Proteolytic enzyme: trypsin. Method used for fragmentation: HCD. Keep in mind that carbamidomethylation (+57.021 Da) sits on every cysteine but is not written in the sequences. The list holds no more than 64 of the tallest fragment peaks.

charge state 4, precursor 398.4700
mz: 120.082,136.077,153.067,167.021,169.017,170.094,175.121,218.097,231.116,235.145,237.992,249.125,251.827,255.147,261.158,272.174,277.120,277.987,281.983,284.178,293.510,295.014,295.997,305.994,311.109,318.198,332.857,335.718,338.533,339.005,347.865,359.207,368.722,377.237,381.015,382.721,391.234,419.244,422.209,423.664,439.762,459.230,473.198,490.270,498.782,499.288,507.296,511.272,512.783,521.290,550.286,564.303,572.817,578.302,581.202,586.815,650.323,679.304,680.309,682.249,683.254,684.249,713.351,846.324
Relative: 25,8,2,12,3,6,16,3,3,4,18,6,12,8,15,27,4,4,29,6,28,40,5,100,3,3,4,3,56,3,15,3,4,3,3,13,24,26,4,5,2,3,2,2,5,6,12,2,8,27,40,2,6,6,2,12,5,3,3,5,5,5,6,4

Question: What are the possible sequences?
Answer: RRRPSQPYMFPR
Conf.: near certain, 99%

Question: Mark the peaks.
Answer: 175.121 = y1 | 272.174 = y2 | 419.244 = y3 | 550.286 = y4 | 713.351 = y5 | 391.234 = b6^2+ | 261.158 = b6^3+ | 439.762 = b7^2+ | 293.510 = b7^3+ | 521.290 = b8^2+ | 347.865 = b8^3+ | 586.815 = b9^2+ | 255.147 = y2-NH3 | 318.198 = b5-H2O^2+ | 382.721 = b6-NH3^2+ | 512.783 = b8-NH3^2+ | 578.302 = b9-NH3^2+ | 120.082 = imm F | 136.077 = imm Y